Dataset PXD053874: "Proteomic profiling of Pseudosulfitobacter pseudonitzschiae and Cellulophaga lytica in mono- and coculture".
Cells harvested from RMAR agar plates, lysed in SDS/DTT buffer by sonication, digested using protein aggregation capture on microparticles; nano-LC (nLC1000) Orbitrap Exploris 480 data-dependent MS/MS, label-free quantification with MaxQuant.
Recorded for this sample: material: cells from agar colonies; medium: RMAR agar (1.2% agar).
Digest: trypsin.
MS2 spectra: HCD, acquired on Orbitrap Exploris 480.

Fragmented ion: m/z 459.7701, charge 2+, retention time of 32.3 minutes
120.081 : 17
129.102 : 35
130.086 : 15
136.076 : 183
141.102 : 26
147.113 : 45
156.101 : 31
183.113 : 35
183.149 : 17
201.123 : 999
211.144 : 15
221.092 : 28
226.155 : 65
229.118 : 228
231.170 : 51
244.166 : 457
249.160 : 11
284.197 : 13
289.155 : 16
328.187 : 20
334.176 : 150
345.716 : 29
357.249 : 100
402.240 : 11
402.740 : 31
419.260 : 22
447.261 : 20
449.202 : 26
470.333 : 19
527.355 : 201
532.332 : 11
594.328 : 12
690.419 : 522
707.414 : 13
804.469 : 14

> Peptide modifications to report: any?
Modifications to report: none.

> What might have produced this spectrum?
{"DIYGILPK": 0.99}

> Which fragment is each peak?
129.102 -> y1-H2O+, 130.086 -> y1-NH3+, 136.076 -> imm. Y, 147.113 -> y1+, 183.149 -> LP-CO internal, 201.123 -> a2+, 211.144 -> LP internal, 221.092 -> YG internal, 226.155 -> y2-H2O+, 229.118 -> b2+, 244.166 -> y2+, 284.197 -> GIL internal, 334.176 -> IYG internal, 345.716 -> y6++, 357.249 -> y3+, 447.261 -> IYGI internal, 449.202 -> b4+, 470.333 -> y4+, 527.355 -> y5+, 690.419 -> y6+